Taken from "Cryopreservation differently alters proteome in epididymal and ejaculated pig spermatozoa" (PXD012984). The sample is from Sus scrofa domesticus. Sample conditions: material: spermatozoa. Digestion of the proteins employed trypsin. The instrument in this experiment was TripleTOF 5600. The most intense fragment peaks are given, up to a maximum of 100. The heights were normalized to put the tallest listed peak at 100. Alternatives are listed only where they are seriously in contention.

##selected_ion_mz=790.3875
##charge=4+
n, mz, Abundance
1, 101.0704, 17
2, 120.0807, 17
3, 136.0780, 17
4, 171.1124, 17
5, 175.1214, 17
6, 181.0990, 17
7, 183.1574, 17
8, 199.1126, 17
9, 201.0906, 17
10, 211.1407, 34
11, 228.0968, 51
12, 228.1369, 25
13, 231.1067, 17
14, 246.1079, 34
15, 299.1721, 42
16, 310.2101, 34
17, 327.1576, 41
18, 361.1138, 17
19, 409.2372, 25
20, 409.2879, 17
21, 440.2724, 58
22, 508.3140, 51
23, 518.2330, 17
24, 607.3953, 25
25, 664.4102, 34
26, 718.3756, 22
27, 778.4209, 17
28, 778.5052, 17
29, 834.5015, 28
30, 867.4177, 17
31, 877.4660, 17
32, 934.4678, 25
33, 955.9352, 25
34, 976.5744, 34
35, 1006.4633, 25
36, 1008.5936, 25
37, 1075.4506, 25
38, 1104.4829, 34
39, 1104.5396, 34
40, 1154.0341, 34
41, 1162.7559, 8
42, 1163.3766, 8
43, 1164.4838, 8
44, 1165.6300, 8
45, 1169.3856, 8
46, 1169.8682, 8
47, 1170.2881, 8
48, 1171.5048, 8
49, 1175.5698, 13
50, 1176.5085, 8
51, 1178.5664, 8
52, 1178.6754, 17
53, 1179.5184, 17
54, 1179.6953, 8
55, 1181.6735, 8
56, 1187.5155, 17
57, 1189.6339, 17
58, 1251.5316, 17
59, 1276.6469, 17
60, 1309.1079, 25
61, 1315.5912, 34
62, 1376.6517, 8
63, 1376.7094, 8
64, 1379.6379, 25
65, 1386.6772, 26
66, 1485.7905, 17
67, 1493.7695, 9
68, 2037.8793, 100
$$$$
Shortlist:
* SGTVPTPLVVGLGAAC[+57.0215]EVAQQEM[+15.9949]EYDHKR (very likely)
Modified residues: carbamidomethylation on C16 and oxidation on M23; Precursor error: +1.2 ppm; Cleavages seen: 9 of 28; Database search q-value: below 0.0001
Interpreted peaks: 175.1214 = y(1) +R, 440.2724 = y(3) +HK, 718.3756 = y(5) +YD, 1251.5316 = y(9), 2037.8793 = y(17), 1104.4829 = y(19)++ +GL, 1154.0341 = y(20)++ +V, 246.1079 = b(3) +SGT, 1178.6754 = b(13), 228.0968 = b(3)-H2O, 299.1721 = int(VAQ), 310.2101 = int(PLV), 508.3140 = int(PTPLV), 101.0704 = immonium Q, 136.0780 = immonium Y